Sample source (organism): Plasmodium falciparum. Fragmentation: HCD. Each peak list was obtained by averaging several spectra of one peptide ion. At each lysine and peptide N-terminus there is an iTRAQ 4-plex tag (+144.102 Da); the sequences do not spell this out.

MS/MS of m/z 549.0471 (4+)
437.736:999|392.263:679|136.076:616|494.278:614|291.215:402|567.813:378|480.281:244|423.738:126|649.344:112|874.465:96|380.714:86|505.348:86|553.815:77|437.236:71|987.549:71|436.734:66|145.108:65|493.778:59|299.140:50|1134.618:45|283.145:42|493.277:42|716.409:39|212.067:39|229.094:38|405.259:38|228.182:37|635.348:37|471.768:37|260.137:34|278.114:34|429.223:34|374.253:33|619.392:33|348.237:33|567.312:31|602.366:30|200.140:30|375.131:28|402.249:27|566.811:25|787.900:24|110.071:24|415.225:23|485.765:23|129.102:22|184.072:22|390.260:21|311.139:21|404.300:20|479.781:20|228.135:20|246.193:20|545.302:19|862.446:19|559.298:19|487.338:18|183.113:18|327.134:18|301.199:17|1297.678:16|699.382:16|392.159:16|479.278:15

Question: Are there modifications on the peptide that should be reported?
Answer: Nope.

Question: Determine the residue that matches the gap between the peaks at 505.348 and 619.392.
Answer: Peak-to-peak difference 114.044; matches asparagine (N), residue mass 114.043.

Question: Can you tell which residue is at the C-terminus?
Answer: Lysine [K].

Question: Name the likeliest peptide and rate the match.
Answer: DKNNNIFYYNNLTK - firm

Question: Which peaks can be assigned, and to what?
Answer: Y immonium 136.076, intact tag 145.108, internal NI-CO 200.140, internal NI 228.135, internal NN 229.094, b1 260.137, internal YN 278.114, internal FY-CO 283.145, y1 291.215, internal YY-CO 299.140, internal FY 311.139, internal YY 327.134, y2-H2O 374.253, b4++ 380.714, internal YNN 392.159, y2 392.263, b5-NH3++ 429.223, b5++ 437.736, b6-NH3++ 485.765, y3-H2O 487.338, b6++ 494.278, y3 505.348, b7-NH3++ 559.298, b7++ 567.813, y4-NH3 602.366, y4 619.392, b8++ 649.344, y5-NH3 716.409, b10++ 787.900, b5 874.465, b6 987.549, b7 1134.618, b8 1297.678

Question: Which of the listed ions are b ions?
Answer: b1, b4, b5, b6, b7, b8 and b10.

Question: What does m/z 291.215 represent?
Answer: Ion: y1. m/z: 291.215. Corresponds to the last residue (K), charge 1+.

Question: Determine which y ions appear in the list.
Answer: y1, y2, y3 and y4.